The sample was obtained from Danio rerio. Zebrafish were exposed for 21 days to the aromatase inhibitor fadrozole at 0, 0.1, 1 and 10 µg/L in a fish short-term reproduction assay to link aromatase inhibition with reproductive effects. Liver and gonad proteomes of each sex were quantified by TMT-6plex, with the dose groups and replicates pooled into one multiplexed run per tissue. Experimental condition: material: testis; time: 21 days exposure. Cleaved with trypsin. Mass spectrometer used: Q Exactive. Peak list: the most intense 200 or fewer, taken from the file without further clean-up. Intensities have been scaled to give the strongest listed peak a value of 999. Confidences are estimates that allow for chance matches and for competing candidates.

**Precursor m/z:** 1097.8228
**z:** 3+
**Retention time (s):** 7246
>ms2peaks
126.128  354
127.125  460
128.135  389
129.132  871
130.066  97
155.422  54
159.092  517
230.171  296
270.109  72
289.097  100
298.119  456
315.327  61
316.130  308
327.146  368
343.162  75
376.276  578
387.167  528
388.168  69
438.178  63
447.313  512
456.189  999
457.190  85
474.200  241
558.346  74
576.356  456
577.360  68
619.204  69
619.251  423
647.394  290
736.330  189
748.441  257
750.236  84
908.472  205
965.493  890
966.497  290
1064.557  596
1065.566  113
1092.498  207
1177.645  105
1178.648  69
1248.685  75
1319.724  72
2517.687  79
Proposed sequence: (+42.01)-SWASYVENLMSDGSC(+57.02)QDAAIVGC(+57.02)TAEAK(+229.16)
Estimated confidence: 99%
Runners-up: nothing close
Mods: acetylation on the N-terminus, carbamidomethylation on C15, carbamidomethylation on C23 and a TMT 6/10/11-plex tag on K28; Elemental formula: C135[13C]4H216N35[15N]O50S3; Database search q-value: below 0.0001; Protein: Profilin (pfn2b, A0A0R4IPL1); Position in protein: 2-29; Taxon: Danio rerio; Measured neutral mass: 3290.447 Da; Order not shown by the fragments: S1-W2, Y5-V6, E7-L9, M10-D17
Annotated peaks:
456.189: b4-H2O+
965.493: y7+
129.132: reporter
1064.557: y8+
376.276: y1+
387.167: b3+
159.092: immonium W
447.313: y2+
127.125: reporter
576.356: y3+
298.119: b2-H2O+
619.251: b5-H2O+
128.135: reporter
126.128: reporter
316.130: b2+
230.171: intact tag
647.394: y4+
966.497: y7+ isotope
748.441: y5+
474.200: b4+
1092.498: b9+
908.472: y6+
736.330: b6+
1065.566: y8+ isotope
1177.645: y9+
289.097: internal C(+57.02)Q
457.190: b4-H2O+ isotope
343.162: internal VEN
1248.685: y10+
558.346: y3-H2O+
1319.724: y11+
1178.648: y9+ isotope
388.168: b3+ isotope
577.360: y3+ isotope